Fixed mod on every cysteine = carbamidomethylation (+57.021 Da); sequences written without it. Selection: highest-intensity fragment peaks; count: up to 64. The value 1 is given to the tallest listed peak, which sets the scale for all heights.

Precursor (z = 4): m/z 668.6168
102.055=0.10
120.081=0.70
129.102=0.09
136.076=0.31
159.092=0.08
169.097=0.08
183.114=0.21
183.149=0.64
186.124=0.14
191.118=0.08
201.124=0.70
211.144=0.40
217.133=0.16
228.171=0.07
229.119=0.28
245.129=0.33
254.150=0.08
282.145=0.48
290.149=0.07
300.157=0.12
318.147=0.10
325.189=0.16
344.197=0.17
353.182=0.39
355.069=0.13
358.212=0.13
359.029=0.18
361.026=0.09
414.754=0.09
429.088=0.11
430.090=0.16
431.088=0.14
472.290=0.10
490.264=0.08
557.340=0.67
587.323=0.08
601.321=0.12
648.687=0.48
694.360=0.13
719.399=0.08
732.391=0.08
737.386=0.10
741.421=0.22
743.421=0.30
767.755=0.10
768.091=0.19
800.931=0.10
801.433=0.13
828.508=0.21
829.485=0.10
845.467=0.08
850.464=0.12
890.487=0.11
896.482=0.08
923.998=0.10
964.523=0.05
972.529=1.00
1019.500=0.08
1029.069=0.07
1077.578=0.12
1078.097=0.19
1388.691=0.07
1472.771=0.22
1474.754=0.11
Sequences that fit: {"EVAAFPLPFVKPEN(deam)KFWPTIARI": "highly likely, 90%"}
Modified residues: deamidation on N14; Precursor error: -7.2 ppm; Intensity explained: 49%; Cleavages seen: 10 of 22; From protein: Glycine dehydrogenase (decarboxylating), mitochondrial (GLDC, P23378); Protein positions: 967-989; Taxon: Homo sapiens; Precursor neutral mass: 2670.438 Da; Order not shown by the fragments: E1-V2, P12-I23
Peak labels:
1472.771  y12
800.931  y13^2+
850.464  y14^2+
923.998  y15^2+
648.687  y16^3+
1029.069  y17^2+
1077.578  y18^2+
767.755  y19^3+
229.119  b2
300.157  b3
972.529  b9
557.340  y9-H2O^2+
282.145  b3-H2O
353.182  b4-H2O
102.055  a1
201.124  a2
290.149  internal-AAF
120.081  immonium F
159.092  immonium W
768.091  y19^3+ M+1
801.433  y13^2+ M+1

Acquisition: In terms of species, the sample is from Homo sapiens. Recorded for this sample: strain: Jurkat; extract: K-GG peptide immunoprecipitation; method: SILAC triple labelling (light/medium/heavy), basic reversed-phase fractionation; fraction: basic reversed-phase fraction 2. Fragmentation was carried out by HCD.